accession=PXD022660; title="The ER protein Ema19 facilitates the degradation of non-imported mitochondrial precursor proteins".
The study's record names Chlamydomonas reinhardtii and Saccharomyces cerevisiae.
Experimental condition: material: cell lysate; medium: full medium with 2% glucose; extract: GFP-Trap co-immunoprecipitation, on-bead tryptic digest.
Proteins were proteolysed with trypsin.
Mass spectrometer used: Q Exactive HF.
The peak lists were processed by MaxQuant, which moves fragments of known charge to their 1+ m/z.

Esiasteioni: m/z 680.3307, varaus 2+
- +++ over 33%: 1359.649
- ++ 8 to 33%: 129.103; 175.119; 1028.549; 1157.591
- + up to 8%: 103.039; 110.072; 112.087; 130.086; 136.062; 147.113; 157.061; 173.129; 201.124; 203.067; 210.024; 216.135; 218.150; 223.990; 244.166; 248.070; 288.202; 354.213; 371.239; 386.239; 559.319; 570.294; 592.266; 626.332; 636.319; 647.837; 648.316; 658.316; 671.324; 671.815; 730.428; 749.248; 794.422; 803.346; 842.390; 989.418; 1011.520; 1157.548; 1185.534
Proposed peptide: SDEPSRESTPVR
Estimated probability: 90%
Modified residues: none
Calculated mass: 1358.6426 Da
Share of listed intensity explained: 77%
Bonds covered: 5 of 11
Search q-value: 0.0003
From protein: Enhancer of translation termination 1 (ETT1, Q08421)
Taxon: Saccharomyces cerevisiae
Order not shown by the fragments: S1-D2, P4-E7, S8-T9, P10-V11
Peak annotations:
y1 +R	175.119
y3 +PV	371.239
y5 +ST	559.319
y9	1028.549
y10 +E	1157.591
b2 +SD	203.067
b9	989.418
b11 +PV	1185.534
y3-NH3	354.213
y9-NH3	1011.520
y10-H2O++	570.294
a11	1157.548
prec-H2O++	671.324
prec-NH3++	671.815
prec	1359.649
int. PSREST	658.316
immonium R-NH3	112.087